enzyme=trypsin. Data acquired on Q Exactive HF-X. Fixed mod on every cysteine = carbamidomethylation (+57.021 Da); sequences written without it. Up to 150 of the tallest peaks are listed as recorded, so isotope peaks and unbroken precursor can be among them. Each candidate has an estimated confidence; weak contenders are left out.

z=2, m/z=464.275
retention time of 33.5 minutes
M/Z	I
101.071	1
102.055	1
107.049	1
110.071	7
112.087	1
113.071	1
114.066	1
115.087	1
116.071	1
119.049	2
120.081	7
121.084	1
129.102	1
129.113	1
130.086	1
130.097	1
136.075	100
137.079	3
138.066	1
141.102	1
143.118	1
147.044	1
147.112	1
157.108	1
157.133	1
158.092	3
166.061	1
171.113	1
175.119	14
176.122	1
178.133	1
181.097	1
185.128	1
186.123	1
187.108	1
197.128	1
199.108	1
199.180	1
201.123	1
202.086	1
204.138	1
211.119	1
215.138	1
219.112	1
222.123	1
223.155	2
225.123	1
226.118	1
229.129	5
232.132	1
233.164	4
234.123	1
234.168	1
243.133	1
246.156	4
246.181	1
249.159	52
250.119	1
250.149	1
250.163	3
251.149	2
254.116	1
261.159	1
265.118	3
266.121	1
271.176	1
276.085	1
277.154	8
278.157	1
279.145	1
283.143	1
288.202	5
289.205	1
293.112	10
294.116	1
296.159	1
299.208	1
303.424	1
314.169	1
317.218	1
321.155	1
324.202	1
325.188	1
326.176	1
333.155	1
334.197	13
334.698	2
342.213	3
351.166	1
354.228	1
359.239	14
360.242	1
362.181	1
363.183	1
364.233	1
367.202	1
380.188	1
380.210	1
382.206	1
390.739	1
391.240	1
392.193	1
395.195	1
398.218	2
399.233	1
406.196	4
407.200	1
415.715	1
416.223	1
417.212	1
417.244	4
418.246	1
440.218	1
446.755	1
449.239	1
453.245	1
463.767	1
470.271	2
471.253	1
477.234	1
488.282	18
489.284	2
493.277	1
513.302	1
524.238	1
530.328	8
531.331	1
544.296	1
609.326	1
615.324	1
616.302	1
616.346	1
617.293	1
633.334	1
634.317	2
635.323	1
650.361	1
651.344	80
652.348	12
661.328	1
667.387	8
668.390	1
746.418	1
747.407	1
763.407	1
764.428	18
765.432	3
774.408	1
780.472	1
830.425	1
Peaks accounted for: 175.119 (y1), 288.202 (y2), 417.244 (y3), 530.328 (y4), 667.387 (y5), 334.197 (y5(2+)), 780.472 (y6), 390.739 (y6(2+)), 261.159 (b2), 398.218 (b3), 157.108 (y1-H2O), 158.092 (y1-NH3), 271.176 (y2-NH3), 399.233 (y3-H2O), 513.302 (y4-NH3), 650.361 (y5-NH3), 325.188 (y5-H2O(2+)), 380.210 (b3-H2O), 233.164 (a2), 102.055 (immonium E), 110.071 (immonium H), 112.087 (immonium R-NH3), 120.081 (immonium F), 129.113 (immonium R), 121.084 (immonium F iso1), 176.122 (y1 iso1), 234.168 (a2 iso1), 289.205 (y2 iso1), 334.698 (y5(2+) iso1), 391.240 (y6(2+) iso1), 418.246 (y3 iso1), 531.331 (y4 iso1), 668.390 (y5 iso1)
Candidate sequences:
* FLHIELR	almost certain, 99%
Elemental formula: C44H70N12O10 | Monoisotopic mass: 926.5338 Da | Bond coverage: 6 of 6 | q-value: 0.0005 | Neutral mass: 926.535 Da
Looks chimeric with: YLYEIAR [z=2] - 246.156 (y2), 277.154 (b2), 359.239 (y3), 440.218 (b3), 488.282 (y4), 651.344 (y5), 764.428 (y6)